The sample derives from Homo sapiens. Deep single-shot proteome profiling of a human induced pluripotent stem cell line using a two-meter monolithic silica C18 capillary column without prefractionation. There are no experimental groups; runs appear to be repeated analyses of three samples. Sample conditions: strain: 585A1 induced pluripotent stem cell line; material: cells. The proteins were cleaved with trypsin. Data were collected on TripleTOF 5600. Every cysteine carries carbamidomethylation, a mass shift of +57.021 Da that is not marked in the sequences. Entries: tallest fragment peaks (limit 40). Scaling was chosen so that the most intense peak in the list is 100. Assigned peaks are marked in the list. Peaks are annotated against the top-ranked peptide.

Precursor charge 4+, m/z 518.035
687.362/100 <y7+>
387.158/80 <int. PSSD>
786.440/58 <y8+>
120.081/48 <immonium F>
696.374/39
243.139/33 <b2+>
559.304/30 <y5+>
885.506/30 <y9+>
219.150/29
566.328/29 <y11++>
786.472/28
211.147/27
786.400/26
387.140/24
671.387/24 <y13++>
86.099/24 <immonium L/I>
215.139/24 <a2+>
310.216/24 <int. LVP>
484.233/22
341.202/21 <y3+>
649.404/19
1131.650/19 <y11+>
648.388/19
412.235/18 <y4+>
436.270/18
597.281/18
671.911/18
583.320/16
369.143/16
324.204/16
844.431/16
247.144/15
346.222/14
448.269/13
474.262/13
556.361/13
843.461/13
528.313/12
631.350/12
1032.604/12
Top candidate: ELVPSSDPIVFVVGAFAHGK, very likely, 90%
Mods: none
Molecular formula: C97H149N23O27
Theoretical neutral mass: 2068.0993 Da
Intensity explained: 55%
Protein's organism: Homo sapiens
Measured neutral mass: 2068.111 Da
Order not shown by the fragments: E1-L2, V3-D7, P8-I9, V10-F11, G14-A15, H18-K20